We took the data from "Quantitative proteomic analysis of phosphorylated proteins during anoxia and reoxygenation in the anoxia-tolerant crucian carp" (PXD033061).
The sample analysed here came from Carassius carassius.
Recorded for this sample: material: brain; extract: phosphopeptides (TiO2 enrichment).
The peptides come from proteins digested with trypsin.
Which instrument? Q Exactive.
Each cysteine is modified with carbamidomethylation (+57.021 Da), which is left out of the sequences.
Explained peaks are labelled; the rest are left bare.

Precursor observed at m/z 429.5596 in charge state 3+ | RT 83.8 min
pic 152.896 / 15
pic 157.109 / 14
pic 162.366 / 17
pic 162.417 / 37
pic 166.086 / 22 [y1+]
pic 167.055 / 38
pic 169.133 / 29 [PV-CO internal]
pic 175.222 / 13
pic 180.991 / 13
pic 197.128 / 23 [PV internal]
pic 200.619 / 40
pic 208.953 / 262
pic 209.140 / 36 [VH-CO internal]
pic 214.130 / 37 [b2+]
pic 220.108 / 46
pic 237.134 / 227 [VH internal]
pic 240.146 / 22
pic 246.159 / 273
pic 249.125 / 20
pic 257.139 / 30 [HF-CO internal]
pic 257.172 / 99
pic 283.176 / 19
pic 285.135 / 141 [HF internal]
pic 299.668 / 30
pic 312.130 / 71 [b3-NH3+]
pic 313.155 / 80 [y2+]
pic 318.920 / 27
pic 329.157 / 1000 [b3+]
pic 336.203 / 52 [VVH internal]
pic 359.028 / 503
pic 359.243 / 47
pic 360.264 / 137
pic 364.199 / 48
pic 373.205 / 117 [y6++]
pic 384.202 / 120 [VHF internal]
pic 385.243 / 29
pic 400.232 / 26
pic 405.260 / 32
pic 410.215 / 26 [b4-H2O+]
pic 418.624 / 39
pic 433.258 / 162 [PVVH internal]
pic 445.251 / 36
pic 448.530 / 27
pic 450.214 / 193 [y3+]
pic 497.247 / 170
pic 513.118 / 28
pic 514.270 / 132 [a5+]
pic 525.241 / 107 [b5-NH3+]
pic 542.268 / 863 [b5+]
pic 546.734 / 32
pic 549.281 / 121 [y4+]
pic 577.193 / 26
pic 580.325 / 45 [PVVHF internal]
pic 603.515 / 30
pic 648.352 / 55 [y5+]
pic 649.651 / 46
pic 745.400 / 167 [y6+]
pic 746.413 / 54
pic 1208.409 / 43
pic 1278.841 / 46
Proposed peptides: {"RGDVNPVVHFF": "99%"}
Modifications: none | Elemental formula: C60H87N17O15 | Monoisotopic mass: 1285.6568 Da | Share of listed intensity explained: 62% | Bonds covered: 8 of 10 | Source protein: Myelin basic protein (mbpa, A0A6P6RKG4) | Precursor neutral mass: 1285.657 Da | Peptide ends: one end was not made by the enzyme | Residues whose order the peaks leave open: R1-G2, V4-N5